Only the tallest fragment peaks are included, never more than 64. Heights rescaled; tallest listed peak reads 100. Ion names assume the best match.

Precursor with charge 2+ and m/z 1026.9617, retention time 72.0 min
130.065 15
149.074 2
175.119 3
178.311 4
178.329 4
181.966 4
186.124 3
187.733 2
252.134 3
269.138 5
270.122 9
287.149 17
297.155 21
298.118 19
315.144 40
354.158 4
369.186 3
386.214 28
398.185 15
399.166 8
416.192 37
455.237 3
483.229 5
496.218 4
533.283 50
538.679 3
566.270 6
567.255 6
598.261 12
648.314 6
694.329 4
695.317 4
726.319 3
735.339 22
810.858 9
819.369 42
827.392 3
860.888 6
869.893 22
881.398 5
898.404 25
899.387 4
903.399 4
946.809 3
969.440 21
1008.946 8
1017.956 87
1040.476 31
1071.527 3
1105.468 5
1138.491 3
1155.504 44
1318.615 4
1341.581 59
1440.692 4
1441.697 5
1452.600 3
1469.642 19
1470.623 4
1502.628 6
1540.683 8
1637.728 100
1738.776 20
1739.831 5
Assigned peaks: y1 (175.119), a2 (287.149), int(PAQ) (297.155), b2-NH3 (298.118), b2 (315.144), y3-NH3 (369.186), y3 (386.214), b3-H2O (398.185), b3-NH3 (399.166), b3 (416.192), b4-NH3 (496.218), y4 (533.283), b5-H2O (566.270), b5-NH3 (567.255), int(PAQWD) (598.261), y5 (648.314), b6-H2O (694.329), b6-NH3 (695.317), y12-H2O(2+) (726.319), y6 (735.339), y14-NH3(2+) (810.858), y14(2+) (819.369), y15-H2O(2+) (860.888), y15(2+) (869.893), b7-NH3 (881.398), y8 (969.440), prec-H2O(2+) (1017.956), y9 (1040.476), b10-NH3 (1138.491), y11 (1341.581), y12 (1469.642), b13-H2O (1502.628), y13 (1540.683), y14 (1637.728), y15 (1738.776)
Match: QWTPAQWDAAYSDFPNR
Conf.: 99%
PTMs: none; Chemical formula: C94H125N25O28; Calculated mass: 2051.9126 Da; Mass error: -1.8 ppm

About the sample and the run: Organisms in this study: Yarrowia lipolytica and Rhodotorula toruloides. Sample details: strain: IFO0880; material: cells; method: label-free data-dependent acquisition, Orbitrap Fusion Lumos. Digestion: trypsin. The fragmentation method was HCD.